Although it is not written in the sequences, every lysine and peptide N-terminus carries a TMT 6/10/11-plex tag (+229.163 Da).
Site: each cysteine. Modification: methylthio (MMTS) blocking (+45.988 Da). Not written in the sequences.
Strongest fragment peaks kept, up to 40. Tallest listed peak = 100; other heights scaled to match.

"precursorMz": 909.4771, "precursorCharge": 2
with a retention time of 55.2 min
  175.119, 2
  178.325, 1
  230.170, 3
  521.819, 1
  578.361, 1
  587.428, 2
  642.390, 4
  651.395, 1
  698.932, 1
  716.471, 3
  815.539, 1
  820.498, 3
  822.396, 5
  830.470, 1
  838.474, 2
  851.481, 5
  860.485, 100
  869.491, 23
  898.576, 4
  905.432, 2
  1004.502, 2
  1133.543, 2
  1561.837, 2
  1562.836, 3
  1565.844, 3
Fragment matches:
175.119	y1
822.396	y7
587.428	b1
716.471	b2
815.539	b3
905.432	y8-H3PO4
1004.502	y9-H3PO4
1133.543	y10-H3PO4
898.576	b4-H3PO4
521.819	b6-H3PO4++
578.361	b7-H3PO4++
642.390	b8-H3PO4++
698.932	b9-H3PO4++
860.485	parent-H3PO4++
230.170	whole tag
Proposed peptide: KEVT[Phospho]GSIQLCR
Confidence: 98%
PTMs: phosphorylation on T4 | Precursor error: +2.8 ppm | Share of listed intensity explained: 75% | Bond coverage: 5 of 10 | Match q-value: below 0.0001 | Species: Mus musculus | Precursor neutral mass: 1816.940 Da

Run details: Sample: Mus musculus. The sample: strain: C57BL/6J; material: quadriceps muscle; extract: TiO2 phosphopeptide enrichment (acetyl-lysine flow-through); sex: male; mixed groups: young, aged, aged + Corylin, pooled reference. The protease here was trypsin. Acquisition was done on Orbitrap Fusion Lumos.